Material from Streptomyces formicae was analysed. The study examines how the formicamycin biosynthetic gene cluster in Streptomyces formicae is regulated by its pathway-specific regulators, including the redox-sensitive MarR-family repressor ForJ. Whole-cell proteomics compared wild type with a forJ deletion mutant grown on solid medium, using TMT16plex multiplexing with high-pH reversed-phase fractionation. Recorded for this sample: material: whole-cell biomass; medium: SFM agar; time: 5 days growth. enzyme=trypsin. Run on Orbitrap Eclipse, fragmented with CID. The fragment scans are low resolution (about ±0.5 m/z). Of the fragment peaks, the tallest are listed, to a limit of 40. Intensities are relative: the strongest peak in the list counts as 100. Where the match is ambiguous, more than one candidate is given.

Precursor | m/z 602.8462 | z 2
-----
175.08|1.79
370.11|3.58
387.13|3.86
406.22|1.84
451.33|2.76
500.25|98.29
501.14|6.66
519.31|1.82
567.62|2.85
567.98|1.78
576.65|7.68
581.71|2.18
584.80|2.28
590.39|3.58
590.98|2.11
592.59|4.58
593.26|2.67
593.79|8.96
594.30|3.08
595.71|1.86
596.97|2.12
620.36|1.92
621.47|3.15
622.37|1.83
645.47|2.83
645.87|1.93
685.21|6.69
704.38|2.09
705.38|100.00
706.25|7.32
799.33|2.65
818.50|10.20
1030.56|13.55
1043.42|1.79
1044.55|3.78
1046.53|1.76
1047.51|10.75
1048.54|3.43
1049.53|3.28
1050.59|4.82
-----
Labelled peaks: y1 +R (175.08), y3 +PD (387.13), y4 +I (500.25), y7 +IAD (799.33), b1 +[TMTpro]-T (406.22), b2 +I (519.31), b3 +A (590.39), b4 +D (705.38), b5 +I (818.50), b7 +PD (1030.56), y3-NH3 (370.11), p-H2O 2+ (593.79), y4 isotope (501.14), b4 isotope (706.25)
Assignment: [TMTpro]-TIADIPDR - near certain, 99%
Monoisotopic mass: 1203.6784 Da
Precursor mass error: -0.5 ppm
Matched intensity: 75%
Bond coverage: 6 of 7
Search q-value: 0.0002
Protein's organism: Streptomyces formicae
Residues whose order the peaks leave open: P6-D7